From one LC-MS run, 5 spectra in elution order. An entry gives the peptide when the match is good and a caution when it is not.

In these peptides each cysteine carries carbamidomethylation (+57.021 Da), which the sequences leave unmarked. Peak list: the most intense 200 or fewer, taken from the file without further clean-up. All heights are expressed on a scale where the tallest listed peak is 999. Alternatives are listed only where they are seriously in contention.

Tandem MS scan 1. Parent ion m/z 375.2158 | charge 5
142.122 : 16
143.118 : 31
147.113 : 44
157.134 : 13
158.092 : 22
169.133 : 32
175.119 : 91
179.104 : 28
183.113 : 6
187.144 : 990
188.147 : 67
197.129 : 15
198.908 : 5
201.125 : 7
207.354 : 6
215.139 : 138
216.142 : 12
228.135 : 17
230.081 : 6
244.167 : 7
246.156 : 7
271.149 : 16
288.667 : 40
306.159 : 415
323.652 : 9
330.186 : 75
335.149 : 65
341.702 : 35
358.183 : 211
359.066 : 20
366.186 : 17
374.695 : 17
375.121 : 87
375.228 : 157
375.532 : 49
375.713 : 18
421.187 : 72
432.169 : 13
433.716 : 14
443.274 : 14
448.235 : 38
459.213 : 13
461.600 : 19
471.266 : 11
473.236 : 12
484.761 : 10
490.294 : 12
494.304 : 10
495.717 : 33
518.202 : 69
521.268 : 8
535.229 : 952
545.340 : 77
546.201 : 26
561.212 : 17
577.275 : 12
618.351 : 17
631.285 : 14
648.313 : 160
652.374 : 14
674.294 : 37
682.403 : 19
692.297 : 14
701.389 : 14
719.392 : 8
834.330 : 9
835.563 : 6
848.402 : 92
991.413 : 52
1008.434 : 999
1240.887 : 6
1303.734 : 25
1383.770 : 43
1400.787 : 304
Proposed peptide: RGGSLPVRHQTHGSLLR at M+1 (0.90)
Explained intensity: 16% | Order not fixed by the main ion series: R1-G3, V7-T11, G13-L16
Peak annotations: {"1400.787": "y12", "358.183": "b4", "175.119": "y1", "545.340": "y5", "330.186": "a4", "1383.770": "y12-NH3", "341.702": "y6++", "1303.734": "y11", "158.092": "y1-NH3", "682.403": "y6", "228.135": "y6+++", "271.149": "b3", "652.374": "y11++", "443.274": "a5", "471.266": "b5"}

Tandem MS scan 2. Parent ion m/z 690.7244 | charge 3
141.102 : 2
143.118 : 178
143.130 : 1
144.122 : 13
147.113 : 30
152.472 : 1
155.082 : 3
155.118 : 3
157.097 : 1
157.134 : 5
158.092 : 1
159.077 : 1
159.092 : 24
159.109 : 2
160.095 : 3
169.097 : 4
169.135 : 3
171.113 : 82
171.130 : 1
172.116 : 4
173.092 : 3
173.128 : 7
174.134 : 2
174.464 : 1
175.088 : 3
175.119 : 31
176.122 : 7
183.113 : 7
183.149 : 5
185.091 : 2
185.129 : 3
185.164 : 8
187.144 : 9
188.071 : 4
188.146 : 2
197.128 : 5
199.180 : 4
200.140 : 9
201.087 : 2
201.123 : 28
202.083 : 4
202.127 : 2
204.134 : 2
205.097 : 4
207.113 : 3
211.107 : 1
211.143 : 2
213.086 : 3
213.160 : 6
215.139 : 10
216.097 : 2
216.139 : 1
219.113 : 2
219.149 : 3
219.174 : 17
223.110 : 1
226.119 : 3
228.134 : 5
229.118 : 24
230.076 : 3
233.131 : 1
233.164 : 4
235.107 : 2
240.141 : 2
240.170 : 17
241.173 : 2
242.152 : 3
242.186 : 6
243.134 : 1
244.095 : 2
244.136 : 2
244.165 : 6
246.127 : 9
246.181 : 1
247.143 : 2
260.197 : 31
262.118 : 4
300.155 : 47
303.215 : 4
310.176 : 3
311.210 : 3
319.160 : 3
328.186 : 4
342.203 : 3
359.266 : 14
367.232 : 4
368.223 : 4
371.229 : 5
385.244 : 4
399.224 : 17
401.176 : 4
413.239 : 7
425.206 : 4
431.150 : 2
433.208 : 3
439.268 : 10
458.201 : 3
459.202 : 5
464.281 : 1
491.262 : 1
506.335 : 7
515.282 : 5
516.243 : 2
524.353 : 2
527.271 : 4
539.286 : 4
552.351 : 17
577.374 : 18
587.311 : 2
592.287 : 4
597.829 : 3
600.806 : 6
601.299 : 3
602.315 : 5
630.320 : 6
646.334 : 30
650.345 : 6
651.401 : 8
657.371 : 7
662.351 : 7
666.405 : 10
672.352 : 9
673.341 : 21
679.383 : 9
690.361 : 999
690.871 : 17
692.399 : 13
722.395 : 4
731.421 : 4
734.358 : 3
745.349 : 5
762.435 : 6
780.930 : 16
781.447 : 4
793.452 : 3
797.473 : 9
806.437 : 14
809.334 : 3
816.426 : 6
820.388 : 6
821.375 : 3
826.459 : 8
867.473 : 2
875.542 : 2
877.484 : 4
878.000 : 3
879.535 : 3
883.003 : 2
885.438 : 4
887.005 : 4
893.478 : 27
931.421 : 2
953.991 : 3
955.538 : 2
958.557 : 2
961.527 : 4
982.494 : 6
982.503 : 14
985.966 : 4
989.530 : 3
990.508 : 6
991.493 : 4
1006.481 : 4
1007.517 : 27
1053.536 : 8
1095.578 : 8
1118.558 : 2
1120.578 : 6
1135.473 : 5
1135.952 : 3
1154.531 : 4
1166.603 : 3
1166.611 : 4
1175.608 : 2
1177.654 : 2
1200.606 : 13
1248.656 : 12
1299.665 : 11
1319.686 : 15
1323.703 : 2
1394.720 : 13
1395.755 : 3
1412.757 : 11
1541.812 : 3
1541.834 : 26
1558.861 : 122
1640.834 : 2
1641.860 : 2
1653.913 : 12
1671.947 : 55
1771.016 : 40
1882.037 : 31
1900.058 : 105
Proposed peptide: AVEVLPK[Methyl]AGALNSNDAFVLK (0.90)
Explained intensity: 40% | Order not fixed by the main ion series: A1-V2, P6-K7, A10-L11
Peak annotations: {"143.118": "a2", "1558.861": "y15", "1900.058": "y18", "171.113": "b2", "1671.947": "y16", "300.155": "b3", "1771.016": "y17", "1882.037": "y18-H2O", "260.197": "y2", "147.113": "y1", "201.123": "internal VE-CO", "893.478": "y8", "1007.517": "y9", "1541.834": "y15-NH3", "229.118": "internal VE", "577.374": "y5", "240.170": "internal PK[Methyl]", "399.224": "b4", "552.351": "internal PK[Methyl]AGAL", "1319.686": "y13", "359.266": "y3", "806.437": "y7", "692.399": "y6", "144.122": "a2 isotope", "1248.656": "y12", "439.268": "internal PK[Methyl]AGA", "200.140": "internal LN-CO", "185.164": "internal VL-CO", "506.335": "y4", "213.160": "internal VL", "242.186": "y2-H2O", "157.134": "internal AL-CO", "228.134": "internal LN", "371.229": "a4", "183.149": "internal LP-CO", "172.116": "b2 isotope", "202.083": "internal NS", "367.232": "b7-H2O++", "328.186": "internal VEV", "311.210": "internal PK[Methyl]A", "310.176": "internal VEV-H2O", "242.152": "internal GAL", "230.076": "internal ND", "342.203": "internal EVL", "219.149": "internal FV-CO", "879.535": "b9", "185.129": "internal AL", "433.208": "internal DAFV", "202.127": "internal VE-CO isotope", "431.150": "internal NSND", "241.173": "internal PK[Methyl] isotope", "219.113": "internal AF", "247.143": "internal FV", "211.143": "internal LP", "211.107": "internal VE-H2O"}

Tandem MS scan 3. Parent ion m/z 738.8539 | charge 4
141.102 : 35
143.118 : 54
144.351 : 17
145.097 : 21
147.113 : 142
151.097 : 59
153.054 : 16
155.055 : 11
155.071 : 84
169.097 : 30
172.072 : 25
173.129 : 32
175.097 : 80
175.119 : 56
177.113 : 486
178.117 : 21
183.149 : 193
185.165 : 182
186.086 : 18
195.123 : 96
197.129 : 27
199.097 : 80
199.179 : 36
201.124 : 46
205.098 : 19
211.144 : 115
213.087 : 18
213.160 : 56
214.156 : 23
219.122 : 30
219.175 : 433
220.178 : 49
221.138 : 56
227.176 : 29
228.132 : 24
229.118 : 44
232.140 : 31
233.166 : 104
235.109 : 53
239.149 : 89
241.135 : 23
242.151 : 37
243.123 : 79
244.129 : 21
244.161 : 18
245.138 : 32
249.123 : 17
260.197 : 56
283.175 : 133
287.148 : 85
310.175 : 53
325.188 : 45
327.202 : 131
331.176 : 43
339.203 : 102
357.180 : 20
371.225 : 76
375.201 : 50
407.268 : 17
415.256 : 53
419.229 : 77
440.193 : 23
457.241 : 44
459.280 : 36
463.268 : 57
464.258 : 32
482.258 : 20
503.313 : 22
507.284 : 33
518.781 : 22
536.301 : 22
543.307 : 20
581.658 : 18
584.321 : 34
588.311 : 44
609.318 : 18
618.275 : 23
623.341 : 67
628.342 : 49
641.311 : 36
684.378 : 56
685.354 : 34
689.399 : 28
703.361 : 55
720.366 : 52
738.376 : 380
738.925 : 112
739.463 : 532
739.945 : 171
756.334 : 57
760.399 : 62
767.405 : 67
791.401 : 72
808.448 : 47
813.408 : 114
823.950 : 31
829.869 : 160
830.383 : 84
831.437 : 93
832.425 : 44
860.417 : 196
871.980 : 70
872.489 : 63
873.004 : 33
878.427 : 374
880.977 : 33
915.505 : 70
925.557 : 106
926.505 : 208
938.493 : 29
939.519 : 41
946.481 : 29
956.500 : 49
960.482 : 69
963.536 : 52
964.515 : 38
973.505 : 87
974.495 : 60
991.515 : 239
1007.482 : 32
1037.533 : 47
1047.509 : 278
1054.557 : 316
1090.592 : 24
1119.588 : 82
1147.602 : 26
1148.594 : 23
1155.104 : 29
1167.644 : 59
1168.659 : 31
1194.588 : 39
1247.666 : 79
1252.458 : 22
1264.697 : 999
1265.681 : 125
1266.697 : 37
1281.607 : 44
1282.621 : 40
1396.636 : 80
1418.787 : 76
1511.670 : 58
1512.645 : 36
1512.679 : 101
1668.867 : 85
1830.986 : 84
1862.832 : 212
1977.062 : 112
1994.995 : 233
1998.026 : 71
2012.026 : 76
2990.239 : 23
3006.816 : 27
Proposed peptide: no peptide assigned

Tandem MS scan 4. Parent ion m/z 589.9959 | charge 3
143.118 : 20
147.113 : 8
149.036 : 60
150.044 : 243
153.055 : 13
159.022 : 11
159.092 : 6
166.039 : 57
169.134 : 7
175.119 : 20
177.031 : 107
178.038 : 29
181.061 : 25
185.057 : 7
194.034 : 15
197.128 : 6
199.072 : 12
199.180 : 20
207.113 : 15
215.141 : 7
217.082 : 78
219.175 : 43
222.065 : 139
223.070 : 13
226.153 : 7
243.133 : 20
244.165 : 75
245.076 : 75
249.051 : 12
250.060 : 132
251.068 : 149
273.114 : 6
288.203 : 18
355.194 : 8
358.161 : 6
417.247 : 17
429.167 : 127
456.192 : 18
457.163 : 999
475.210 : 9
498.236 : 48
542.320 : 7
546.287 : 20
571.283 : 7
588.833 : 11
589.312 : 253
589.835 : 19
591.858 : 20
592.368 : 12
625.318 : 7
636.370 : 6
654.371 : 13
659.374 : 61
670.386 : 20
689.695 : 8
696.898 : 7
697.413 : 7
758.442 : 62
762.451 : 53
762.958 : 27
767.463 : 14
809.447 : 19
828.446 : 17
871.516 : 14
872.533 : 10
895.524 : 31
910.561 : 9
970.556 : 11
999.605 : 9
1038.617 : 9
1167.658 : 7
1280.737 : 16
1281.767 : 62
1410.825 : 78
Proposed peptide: DELEVVLK[Methyl]DVLQEPK (0.90)
Explained intensity: 15% | Order not fixed by the main ion series: D1-E2, D9-E13
Peak annotations: {"217.082": "a2", "1410.825": "y12", "244.165": "y2", "245.076": "b2", "1281.767": "y11", "762.451": "y13++", "762.958": "y13++ isotope", "591.858": "y10++", "828.446": "y7", "970.556": "y8", "355.194": "y3-H2O", "147.113": "y1", "226.153": "y2-H2O", "542.320": "y9++", "696.898": "y12-H2O++", "358.161": "b3"}

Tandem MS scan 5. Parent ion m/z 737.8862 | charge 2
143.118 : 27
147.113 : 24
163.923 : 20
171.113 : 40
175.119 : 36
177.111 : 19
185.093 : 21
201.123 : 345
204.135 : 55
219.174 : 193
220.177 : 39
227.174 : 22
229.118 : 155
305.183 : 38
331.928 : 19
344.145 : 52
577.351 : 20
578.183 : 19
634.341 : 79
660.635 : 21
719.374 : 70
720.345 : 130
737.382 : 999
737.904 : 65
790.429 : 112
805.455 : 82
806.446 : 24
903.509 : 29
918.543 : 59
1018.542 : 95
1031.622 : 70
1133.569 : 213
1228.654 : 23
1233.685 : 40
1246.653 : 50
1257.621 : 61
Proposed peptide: DLLDDLK[Formyl]SELTGK (0.90)
Explained intensity: 38% | Order not fixed by the main ion series: D1-L2, S8-L10
Peak annotations: {"201.123": "a2", "1133.569": "y10", "229.118": "b2", "790.429": "y7", "1018.542": "y9", "634.341": "y6", "204.135": "y2", "344.145": "internal LDD", "1246.653": "y11", "305.183": "y3", "903.509": "y8", "147.113": "y1", "1228.654": "y11-H2O", "227.174": "internal LL"}

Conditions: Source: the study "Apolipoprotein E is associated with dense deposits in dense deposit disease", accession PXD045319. Sample from Homo sapiens. The sample: material: laser-microdissected glomeruli (FFPE kidney biopsy); clinical group: C3 glomerulonephritis. The sample was digested using trypsin.